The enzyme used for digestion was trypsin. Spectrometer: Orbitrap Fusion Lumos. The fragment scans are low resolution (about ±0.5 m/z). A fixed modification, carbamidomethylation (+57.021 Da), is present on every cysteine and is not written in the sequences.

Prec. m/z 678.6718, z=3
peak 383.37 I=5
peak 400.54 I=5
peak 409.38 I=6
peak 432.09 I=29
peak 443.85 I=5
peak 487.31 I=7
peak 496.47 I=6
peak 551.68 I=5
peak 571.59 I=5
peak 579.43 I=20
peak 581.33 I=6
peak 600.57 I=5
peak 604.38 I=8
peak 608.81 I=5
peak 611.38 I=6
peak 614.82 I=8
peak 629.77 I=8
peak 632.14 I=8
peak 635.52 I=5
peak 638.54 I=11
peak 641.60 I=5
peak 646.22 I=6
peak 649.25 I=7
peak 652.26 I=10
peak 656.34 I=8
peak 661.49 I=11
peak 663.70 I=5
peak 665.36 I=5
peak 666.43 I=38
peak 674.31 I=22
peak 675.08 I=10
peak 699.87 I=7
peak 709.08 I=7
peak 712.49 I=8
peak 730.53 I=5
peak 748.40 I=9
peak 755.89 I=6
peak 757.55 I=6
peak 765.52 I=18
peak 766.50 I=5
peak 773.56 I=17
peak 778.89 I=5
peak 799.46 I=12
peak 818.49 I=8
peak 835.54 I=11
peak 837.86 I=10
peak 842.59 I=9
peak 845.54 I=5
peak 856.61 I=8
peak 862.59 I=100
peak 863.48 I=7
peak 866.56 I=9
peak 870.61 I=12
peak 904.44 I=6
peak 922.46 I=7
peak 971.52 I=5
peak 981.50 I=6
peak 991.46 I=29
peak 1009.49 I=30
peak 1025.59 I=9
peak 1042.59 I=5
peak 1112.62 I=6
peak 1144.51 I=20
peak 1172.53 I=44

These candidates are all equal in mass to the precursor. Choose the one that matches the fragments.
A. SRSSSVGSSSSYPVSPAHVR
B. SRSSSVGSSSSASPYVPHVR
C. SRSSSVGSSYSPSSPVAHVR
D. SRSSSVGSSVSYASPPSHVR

A, sequence SRSSSVGSSSSYPVSPAHVR.

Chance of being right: 0.99
Marked peaks: 862.59: y8; 1172.53: b12; 666.43: y6; 1009.49: b11; 432.09: y8^2; 579.43: y5; 765.52: y7; 835.54: b9; 661.49: b7; 1025.59: y9; 748.40: b8; 604.38: b6; 818.49: b9-NH3; 863.48: y8 13C; 487.31: b5-H2O; 922.46: b10; 904.44: b10-H2O; 1112.62: y10; 845.54: y8-NH3; 383.37: y7^2; 600.57: y11^2; 766.50: y7 13C